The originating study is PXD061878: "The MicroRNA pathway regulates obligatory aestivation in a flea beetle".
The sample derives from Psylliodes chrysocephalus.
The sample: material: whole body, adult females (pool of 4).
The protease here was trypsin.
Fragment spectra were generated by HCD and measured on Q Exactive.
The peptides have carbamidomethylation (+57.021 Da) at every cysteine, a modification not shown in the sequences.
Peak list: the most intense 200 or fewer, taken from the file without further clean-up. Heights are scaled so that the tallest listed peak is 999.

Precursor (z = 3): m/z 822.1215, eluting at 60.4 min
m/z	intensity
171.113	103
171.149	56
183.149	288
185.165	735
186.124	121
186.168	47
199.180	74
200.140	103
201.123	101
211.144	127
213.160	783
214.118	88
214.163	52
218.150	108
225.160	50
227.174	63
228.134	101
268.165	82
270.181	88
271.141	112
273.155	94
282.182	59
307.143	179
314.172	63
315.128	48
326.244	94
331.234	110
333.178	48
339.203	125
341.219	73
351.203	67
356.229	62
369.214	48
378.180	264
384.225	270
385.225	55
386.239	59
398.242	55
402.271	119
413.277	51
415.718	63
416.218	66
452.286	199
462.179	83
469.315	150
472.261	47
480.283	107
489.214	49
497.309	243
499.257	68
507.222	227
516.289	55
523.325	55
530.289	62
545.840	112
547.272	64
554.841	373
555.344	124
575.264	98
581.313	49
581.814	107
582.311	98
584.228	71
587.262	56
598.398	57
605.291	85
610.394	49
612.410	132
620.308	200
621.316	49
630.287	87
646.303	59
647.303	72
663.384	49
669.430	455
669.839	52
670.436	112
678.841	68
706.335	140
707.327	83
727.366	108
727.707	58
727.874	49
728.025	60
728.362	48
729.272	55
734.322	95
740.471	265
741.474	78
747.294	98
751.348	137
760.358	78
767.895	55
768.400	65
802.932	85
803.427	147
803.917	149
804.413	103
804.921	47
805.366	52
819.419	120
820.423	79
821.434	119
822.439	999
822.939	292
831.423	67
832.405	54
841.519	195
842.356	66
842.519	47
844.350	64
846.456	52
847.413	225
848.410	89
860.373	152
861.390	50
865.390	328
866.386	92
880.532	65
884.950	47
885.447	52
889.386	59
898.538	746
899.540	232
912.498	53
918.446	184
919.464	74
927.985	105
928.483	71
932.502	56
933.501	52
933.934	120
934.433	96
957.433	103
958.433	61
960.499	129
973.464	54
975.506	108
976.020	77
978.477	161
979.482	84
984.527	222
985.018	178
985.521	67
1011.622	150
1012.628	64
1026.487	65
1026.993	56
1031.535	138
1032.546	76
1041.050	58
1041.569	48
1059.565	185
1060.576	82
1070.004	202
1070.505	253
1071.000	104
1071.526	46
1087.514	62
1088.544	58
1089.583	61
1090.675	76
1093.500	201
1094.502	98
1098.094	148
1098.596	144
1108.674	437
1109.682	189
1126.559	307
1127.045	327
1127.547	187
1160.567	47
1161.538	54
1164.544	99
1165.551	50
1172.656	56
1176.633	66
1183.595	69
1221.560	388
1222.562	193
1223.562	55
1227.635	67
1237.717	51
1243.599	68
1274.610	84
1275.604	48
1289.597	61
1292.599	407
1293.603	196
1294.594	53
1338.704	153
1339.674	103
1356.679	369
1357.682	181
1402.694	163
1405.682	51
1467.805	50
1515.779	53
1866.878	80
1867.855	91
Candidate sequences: {"LGVNIIYSHETEPLGTAGPIALAK": 0.99}
Formula: C112H182N28O34
Calculated monoisotopic mass: 2463.3373 Da
Intensity explained: 34%
Backbone bonds with an ion: 20 of 23
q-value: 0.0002
Protein: mannose-1-phosphate guanylyltransferase (PSYICH_LOCUS4686, A0A9P0CJG0)
Protein's organism: Psylliodes chrysocephalus
Neutral mass: 2463.343 Da
Residues whose order the peaks leave open: L1-G2, E10-T11, A23-K24
Matched peaks: {"218.15": "y2", "331.23": "y3", "402.27": "y4", "612.41": "y6", "669.43": "y7", "740.47": "y8", "841.52": "y9", "898.54": "y10", "1011.62": "y11", "1108.67": "y12", "554.84": "y12^2", "1237.72": "y13", "1467.81": "y15", "802.93": "y16^2", "846.46": "y17^2", "927.99": "y18^2", "984.53": "y19^2", "1098.09": "y21^2", "171.11": "b2", "270.18": "b3", "384.23": "b4", "497.31": "b5", "610.39": "b6", "1227.64": "b11", "1356.68": "b12", "678.84": "b12^2", "727.37": "b13^2", "975.51": "b19^2", "200.14": "y2-H2O", "201.12": "y2-NH3", "880.53": "y10-H2O", "1090.68": "y12-H2O", "545.84": "y12-H2O^2", "919.46": "y18-NH3^2", "976.02": "y19-NH3^2", "1089.58": "y21-NH3^2", "480.28": "b5-NH3", "669.84": "b12-H2O^2", "803.43": "b15-H2O^2", "803.92": "b15-NH3^2", "356.23": "a4", "469.32": "a5", "268.17": "PLG internal", "271.14": "GVN internal", "282.18": "PIA internal", "339.20": "AGPI internal", "341.22": "NII internal", "369.21": "PLGT internal", "385.23": "b4 isotope", "555.34": "y12^2 isotope", "670.44": "y7 isotope", "727.87": "b13^2 isotope", "741.47": "y8 isotope", "804.41": "b15-NH3^2 isotope", "804.92": "b15-NH3^2 2nd isotope", "842.52": "y9 isotope", "899.54": "y10 isotope", "928.48": "y18^2 isotope", "1012.63": "y11 isotope", "1098.60": "y21^2 isotope", "1109.68": "y12 isotope", "1357.68": "b12 isotope"}